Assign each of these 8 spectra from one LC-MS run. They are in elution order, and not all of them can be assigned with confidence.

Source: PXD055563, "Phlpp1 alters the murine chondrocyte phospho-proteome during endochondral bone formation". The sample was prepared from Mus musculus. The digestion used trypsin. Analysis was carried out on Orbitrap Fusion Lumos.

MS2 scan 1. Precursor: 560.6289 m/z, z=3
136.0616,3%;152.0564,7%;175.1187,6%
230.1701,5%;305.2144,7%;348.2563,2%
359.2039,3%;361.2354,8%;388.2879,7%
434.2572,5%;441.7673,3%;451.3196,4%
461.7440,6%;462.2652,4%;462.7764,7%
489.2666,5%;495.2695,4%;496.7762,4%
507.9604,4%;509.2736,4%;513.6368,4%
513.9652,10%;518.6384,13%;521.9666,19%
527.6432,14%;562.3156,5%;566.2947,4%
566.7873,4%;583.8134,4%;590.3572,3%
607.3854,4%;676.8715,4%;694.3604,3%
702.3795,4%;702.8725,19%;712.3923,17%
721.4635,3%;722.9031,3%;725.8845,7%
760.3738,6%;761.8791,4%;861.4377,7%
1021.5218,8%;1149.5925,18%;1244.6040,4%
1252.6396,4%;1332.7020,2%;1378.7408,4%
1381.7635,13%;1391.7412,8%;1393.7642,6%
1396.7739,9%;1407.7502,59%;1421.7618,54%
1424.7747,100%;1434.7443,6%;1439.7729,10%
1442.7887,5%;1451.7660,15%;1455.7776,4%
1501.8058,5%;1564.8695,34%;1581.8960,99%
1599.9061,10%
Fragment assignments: y1 = 451.3196 | y3 = 721.4635 | y3 2+ = 361.2354 | y5 2+ = 462.2652 | b1 = 434.2572 | b2 = 590.3572 | y6-H3PO4 2+ = 496.7762 | b5-H3PO4 = 861.4377 | b6-H3PO4 2+ = 509.2736 | b7-H3PO4 2+ = 566.2947 | whole tag = 305.2144
Sequence: [+304.2071]-ERS[+79.9663]SDRNK[+304.2071]
Certainty: fairly high
Could also be: [+304.2071]-ERSS[+79.9663]DRNK[+304.2071] (very low)
The peaks do not settle the modification site.
Calculated monoisotopic mass: 1678.8649 Da
Matched intensity: 7%

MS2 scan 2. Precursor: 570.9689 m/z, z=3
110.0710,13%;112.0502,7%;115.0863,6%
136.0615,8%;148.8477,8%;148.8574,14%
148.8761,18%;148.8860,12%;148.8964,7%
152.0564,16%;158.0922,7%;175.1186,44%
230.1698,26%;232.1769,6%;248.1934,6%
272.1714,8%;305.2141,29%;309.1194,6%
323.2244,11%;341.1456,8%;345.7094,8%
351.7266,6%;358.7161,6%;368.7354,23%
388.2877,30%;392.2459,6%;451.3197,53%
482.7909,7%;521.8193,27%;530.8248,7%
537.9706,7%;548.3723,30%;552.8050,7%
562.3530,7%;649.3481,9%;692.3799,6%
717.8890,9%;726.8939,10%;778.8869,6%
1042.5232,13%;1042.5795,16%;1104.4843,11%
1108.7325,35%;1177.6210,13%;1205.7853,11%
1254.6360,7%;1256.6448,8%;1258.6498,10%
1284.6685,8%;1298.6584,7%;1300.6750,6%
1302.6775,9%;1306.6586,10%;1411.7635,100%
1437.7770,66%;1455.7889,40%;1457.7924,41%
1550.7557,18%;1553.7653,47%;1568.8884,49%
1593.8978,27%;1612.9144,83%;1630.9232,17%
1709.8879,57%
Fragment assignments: y1 = 175.1186 | y3 2+ = 368.7354 | y5 2+ = 482.7909 | b1 = 392.2459 | y1-NH3 = 158.0922 | b4-H3PO4 = 649.3481 | whole tag = 305.2141
Sequence: [+304.2071]-SS[+79.9663]TSIDK[+304.2071]ER
Certainty: low
Could also be: [+304.2071]-SST[+79.9663]SIDK[+304.2071]ER (very low); [+304.2071]-SSTS[+79.9663]IDK[+304.2071]ER (very low)
The peaks do not settle the modification site.

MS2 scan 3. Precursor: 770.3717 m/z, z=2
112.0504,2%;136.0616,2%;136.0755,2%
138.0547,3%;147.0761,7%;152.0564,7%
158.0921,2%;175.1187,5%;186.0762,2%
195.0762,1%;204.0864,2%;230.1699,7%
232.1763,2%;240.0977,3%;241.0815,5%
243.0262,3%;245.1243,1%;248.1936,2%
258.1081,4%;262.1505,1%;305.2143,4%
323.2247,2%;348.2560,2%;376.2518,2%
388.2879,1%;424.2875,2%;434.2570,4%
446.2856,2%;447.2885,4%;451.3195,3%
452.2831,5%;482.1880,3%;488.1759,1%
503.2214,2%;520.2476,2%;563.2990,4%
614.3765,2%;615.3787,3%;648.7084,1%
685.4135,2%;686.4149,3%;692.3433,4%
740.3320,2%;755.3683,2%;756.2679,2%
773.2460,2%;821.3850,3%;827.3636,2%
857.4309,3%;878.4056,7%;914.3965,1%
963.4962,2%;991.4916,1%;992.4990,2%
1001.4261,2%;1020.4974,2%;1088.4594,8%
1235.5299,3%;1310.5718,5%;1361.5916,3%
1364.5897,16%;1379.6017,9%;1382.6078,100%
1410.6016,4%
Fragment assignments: y1 = 175.1187 | y2 = 262.1505 | y6 = 520.2476 | y8 = 740.3320 | y9 = 827.3636 | y10 = 914.3965 | y11 = 1001.4261 | y12 = 1088.4594 | b1 = 452.2831 | b6 = 857.4309 | b7 = 1020.4974 | y1-NH3 = 158.0921 | y2-NH3 = 245.1243 | y6-NH3 = 503.2214 | a1 = 424.2875 | a7 = 992.4990 | immonium Y = 136.0755 | whole tag = 305.2143
Sequence: [+304.2071]-FSSSSGYGGGSSR
Certainty: fairly high
Could also be: none found
Calculated monoisotopic mass: 1538.7286 Da
Matched intensity: 16%

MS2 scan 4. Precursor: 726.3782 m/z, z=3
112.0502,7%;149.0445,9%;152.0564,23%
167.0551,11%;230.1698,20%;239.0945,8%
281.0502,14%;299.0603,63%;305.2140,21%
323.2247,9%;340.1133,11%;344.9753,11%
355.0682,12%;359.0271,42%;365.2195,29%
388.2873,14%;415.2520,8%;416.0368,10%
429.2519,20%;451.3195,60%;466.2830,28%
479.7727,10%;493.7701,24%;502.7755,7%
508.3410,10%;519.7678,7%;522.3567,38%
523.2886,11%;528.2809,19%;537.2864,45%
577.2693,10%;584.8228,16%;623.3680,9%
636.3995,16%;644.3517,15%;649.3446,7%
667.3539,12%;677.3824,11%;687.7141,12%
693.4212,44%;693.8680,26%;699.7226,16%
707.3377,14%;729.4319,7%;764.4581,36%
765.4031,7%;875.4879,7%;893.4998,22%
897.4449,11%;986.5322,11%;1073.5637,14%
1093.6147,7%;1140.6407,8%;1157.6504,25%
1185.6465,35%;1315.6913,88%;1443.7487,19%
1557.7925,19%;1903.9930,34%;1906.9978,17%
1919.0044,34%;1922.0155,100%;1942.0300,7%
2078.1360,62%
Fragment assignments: y1 = 451.3195 | y2 = 522.3567 | y3 = 636.3995 | y4 = 693.4212 | y5 = 764.4581 | y6 = 893.4998 | y8 = 1093.6147 | b10 2+ = 707.3377 | y6-H2O = 875.4879 | y10-NH3 2+ = 667.3539 | b5-H3PO4 = 729.4319 | b5-H3PO4 2+ = 365.2195 | b6-H3PO4 2+ = 429.2519 | b7-H3PO4 = 986.5322 | b7-H3PO4 2+ = 493.7701 | b8-H3PO4 = 1073.5637 | b8-H3PO4 2+ = 537.2864 | b8-H2O 2+ = 577.2693 | b10-H3PO4 = 1315.6913 | b11-H3PO4 2+ = 693.8680 | b12-H3PO4 = 1443.7487 | b13-H3PO4 = 1557.7925 | whole tag = 305.2140
Sequence: [+304.2071]-RAAGS[+79.9663]QESLEAGNAK[+304.2071]
Certainty: high
Could also be: none found
Calculated monoisotopic mass: 2176.1135 Da
Matched intensity: 43%

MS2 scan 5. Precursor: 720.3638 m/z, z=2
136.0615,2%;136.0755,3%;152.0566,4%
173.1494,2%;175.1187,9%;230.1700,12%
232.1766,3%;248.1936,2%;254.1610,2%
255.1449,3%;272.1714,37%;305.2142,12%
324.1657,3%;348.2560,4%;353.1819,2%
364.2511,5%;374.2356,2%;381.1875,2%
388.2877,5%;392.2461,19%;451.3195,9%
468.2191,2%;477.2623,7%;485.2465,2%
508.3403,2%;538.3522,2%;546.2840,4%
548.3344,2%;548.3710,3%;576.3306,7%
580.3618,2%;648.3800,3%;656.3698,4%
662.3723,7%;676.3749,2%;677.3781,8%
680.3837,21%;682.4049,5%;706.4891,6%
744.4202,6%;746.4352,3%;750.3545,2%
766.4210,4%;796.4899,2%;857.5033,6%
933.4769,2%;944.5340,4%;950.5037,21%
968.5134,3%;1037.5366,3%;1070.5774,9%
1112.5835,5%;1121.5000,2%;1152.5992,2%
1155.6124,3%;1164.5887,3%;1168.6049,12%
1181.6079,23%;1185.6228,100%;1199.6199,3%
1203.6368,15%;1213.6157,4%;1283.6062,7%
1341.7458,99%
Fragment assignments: y1 = 175.1187 | y2 = 272.1714 | b1 = 392.2461 | b3 = 576.3306 | b5 = 744.4202 | b6 = 857.5033 | b7 = 944.5340 | y2-H2O = 254.1610 | y2-NH3 = 255.1449 | y5-H3PO4 = 485.2465 | y8-H3PO4 = 766.4210 | y10-H3PO4 = 950.5037 | b9-H3PO4 = 1070.5774 | a1 = 364.2511 | a3 = 548.3344 | internal-PSPA = 353.1819 | whole tag = 305.2142
Sequence: [+304.2071]-SPSPALSGS[+79.9663]PR
Certainty: high
Could also be: none found
Calculated monoisotopic mass: 1438.7142 Da
Matched intensity: 26%

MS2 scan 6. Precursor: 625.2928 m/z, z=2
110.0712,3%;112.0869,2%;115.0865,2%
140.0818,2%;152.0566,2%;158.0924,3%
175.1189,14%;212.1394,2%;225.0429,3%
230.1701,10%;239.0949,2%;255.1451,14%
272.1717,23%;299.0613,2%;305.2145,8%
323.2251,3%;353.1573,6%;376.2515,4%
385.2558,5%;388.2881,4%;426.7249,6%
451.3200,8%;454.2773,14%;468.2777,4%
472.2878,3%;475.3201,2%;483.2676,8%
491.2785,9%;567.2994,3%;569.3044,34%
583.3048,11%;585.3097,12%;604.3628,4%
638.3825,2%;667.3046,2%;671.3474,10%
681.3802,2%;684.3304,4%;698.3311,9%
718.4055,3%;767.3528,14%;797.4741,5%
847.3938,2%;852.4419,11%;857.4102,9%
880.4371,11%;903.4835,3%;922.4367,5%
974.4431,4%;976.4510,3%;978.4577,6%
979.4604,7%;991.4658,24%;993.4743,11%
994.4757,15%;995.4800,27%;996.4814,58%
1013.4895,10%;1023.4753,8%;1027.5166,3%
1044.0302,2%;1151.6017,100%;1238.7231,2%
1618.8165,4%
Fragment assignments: y1 = 175.1189 | y2 = 272.1717 | y3 = 385.2558 | b1 = 468.2777 | b2 = 583.3048 | b3 = 698.3311 | y1-NH3 = 158.0924 | y2-NH3 = 255.1451 | y4-H3PO4 = 454.2773 | y5-H3PO4 = 569.3044 | y6-H3PO4 = 684.3304 | b4-H3PO4 = 767.3528 | b5-H3PO4 = 880.4371 | immonium R-NH3 = 112.0869 | whole tag = 305.2145
Sequence: [+304.2071]-YDDS[+79.9663]IPR
Certainty: high
Could also be: none found
Calculated monoisotopic mass: 1248.5712 Da
Matched intensity: 28%

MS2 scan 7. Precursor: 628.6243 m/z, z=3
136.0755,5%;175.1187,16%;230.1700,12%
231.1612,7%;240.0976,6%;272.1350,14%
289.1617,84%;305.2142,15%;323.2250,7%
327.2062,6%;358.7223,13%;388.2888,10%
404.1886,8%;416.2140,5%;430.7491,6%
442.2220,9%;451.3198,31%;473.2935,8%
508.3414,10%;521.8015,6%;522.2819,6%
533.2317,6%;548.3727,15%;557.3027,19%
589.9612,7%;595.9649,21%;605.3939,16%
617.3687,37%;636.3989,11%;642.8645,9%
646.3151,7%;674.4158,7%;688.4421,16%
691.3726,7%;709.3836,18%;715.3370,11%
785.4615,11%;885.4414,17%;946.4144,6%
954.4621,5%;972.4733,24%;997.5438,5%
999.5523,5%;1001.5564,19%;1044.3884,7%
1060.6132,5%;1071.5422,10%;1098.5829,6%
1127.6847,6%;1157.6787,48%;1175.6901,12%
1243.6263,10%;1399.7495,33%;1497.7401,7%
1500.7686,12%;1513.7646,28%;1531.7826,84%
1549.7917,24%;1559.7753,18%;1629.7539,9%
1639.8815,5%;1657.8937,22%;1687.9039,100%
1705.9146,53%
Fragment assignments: y1 = 175.1187 | y2 = 289.1617 | y3 = 404.1886 | y4 = 533.2317 | y5 = 646.3151 | b1 2+ = 231.1612 | b7 = 1071.5422 | y2-NH3 = 272.1350 | y8-H3PO4 = 885.4414 | y9-H3PO4 = 972.4733 | b3-H3PO4 = 617.3687 | b4-H3PO4 2+ = 358.7223 | b5-H2O 2+ = 442.2220 | b6-H3PO4 2+ = 430.7491 | precursor-H3PO4 3+ = 595.9649 | whole tag = 305.2142
Sequence: [+304.2071]-RSS[+79.9663]VSGIS[+79.9663]LEDNR
Certainty: low
Could also be: [+304.2071]-RS[+79.9663]SVSGIS[+79.9663]LEDNR (very low); [+304.2071]-RSS[+79.9663]VS[+79.9663]GISLEDNR (very low)
The peaks do not settle the modification site.

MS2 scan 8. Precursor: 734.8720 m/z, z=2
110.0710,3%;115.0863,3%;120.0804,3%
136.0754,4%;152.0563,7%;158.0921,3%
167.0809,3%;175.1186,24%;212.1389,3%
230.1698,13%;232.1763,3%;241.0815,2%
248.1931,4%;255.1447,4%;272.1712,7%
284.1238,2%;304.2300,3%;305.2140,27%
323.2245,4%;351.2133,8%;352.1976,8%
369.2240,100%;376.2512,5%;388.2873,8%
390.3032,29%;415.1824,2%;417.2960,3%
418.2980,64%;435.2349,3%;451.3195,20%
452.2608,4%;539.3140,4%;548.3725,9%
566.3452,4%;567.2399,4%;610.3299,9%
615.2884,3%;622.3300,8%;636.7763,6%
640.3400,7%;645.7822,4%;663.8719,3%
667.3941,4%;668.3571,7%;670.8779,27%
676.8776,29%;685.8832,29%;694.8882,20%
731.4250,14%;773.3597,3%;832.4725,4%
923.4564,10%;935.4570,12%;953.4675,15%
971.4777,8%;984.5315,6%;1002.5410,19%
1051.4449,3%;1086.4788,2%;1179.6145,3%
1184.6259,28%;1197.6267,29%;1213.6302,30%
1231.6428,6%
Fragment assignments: y1 = 175.1186 | y2 = 272.1712 | y3 = 369.2240 | y9 = 1051.4449 | b1 = 418.2980 | b4 = 731.4250 | b5 = 832.4725 | y1-NH3 = 158.0921 | y2-NH3 = 255.1447 | y3-H2O = 351.2133 | y3-NH3 = 352.1976 | y4-H3PO4 = 452.2608 | y6-H3PO4 = 640.3400 | y9-H3PO4 = 953.4675 | b7-H3PO4 = 1002.5410 | a1 = 390.3032 | precursor-H3PO4 2+ = 685.8832 | internal-PTDT = 415.1824 | whole tag = 305.2140
Sequence: [+304.2071]-IPTDTST[+79.9663]PPR
Certainty: high
Could also be: none found
Calculated monoisotopic mass: 1467.7295 Da
Matched intensity: 50%